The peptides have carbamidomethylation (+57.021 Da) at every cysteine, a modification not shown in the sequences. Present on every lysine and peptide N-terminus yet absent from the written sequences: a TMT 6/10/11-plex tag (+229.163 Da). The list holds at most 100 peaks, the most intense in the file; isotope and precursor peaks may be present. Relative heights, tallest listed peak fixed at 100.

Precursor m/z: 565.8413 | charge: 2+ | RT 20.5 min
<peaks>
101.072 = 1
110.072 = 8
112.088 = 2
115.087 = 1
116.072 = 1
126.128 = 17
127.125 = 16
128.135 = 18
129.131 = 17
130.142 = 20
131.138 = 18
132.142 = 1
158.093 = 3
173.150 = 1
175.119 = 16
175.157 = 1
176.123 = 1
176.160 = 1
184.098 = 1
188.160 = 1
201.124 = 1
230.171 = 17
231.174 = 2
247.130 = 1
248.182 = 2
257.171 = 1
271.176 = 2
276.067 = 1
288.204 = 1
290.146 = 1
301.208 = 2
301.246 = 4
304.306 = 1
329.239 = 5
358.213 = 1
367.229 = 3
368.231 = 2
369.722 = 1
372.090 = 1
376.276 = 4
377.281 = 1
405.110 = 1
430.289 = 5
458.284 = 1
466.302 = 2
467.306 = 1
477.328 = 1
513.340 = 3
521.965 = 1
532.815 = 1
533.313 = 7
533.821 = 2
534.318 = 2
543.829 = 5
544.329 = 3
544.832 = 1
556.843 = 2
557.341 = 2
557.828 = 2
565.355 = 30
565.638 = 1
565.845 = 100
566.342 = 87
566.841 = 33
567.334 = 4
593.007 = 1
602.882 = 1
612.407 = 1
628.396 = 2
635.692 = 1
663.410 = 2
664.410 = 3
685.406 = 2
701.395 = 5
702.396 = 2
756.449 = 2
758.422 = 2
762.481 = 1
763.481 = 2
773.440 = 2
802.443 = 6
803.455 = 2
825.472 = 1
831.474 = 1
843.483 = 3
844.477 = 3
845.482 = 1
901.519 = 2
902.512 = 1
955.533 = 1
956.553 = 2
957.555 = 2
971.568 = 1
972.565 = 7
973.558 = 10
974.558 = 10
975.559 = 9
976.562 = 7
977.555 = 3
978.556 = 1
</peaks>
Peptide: VTPTQSLR
P(correct): 0.95
Calculated mass: 1129.6658 Da | Matched intensity: 69% | Backbone bonds with an ion: 6 of 7 | Precursor neutral mass: 1129.668 Da | Order taken from the database: P3-T4
Identified fragments: 565.85 is prec^2; 566.34 is prec^2 13C; 566.84 is prec^2 13C2; 130.14 is reporter ion; 128.14 is reporter ion; 131.14 is reporter ion; 230.17 is intact tag; 126.13 is reporter ion; 129.13 is reporter ion; 175.12 is y1; 127.13 is reporter ion; 802.44 is y7; 329.24 is b1; 430.29 is b2; 701.40 is y6; 301.25 is a1; 158.09 is y1-NH3; 843.48 is b6; 556.84 is prec-H2O^2; 702.40 is y6 13C; 756.45 is b5; 231.17 is intact tag 13C; 628.40 is b4; 271.18 is y2-NH3; 557.34 is prec-H2O^2 13C; 112.09 is immonium R-NH3; 957.56 is b7 13C; 956.55 is b7; 825.47 is b6-H2O; 101.07 is immonium Q; 358.21 is y3-NH3; 132.14 is reporter ion 13C; 288.20 is y2; 176.12 is y1 13C

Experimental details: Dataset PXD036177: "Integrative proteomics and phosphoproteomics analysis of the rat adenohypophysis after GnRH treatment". This one is from Rattus norvegicus. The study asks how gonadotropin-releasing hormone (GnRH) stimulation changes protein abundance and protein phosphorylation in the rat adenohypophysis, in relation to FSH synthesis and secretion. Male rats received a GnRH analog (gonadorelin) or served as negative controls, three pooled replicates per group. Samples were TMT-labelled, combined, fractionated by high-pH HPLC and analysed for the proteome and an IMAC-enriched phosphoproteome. Conditions of this sample: material: adenohypophysis; multiplexed conditions: negative control and GnRH (gonadorelin) treated. Enzyme used for proteolysis: trypsin. The instrument in this experiment was Q Exactive HF; ions were fragmented by HCD.